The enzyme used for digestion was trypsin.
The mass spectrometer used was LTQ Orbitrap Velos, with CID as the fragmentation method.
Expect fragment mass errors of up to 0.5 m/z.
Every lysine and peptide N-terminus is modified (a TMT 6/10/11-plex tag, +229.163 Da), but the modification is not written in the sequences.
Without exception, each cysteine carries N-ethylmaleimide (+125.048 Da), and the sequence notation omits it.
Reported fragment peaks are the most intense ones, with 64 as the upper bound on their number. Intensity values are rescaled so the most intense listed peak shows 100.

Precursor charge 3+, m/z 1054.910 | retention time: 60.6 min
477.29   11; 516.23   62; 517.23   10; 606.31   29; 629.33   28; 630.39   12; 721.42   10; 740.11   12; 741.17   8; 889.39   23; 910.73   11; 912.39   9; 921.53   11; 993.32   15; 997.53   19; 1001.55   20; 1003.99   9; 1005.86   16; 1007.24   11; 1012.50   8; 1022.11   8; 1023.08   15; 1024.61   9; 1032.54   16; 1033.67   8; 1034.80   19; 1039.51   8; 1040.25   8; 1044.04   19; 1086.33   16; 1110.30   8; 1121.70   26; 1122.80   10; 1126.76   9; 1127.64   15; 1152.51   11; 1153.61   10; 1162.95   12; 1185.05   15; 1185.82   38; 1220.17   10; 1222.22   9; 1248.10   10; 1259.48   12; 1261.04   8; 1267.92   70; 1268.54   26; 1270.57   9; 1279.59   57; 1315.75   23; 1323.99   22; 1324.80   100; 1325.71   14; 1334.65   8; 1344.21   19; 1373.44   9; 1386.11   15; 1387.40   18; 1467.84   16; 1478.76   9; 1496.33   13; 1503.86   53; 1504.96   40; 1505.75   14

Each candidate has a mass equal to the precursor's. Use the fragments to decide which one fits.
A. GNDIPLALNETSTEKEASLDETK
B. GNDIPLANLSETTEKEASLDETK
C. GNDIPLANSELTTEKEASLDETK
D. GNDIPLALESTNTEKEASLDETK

GNDIPLALESTNTEKEASLDETK, choice D.

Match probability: 99%
Ions assigned: y2 477.29; b3 516.23; b3 isotope 517.23; y3 606.31; b4 629.33; b4 isotope 630.39; y4 721.42; y9++ 740.11; y12++ 912.39; y6 921.53; b15-H2O++ 1012.50; b16++ 1086.33; y8 or b17++ 1121.70; b9 1152.51; b9 isotope 1153.61; y17++ 1162.95; y19++ 1267.92; b20++ 1279.59; y9 1478.76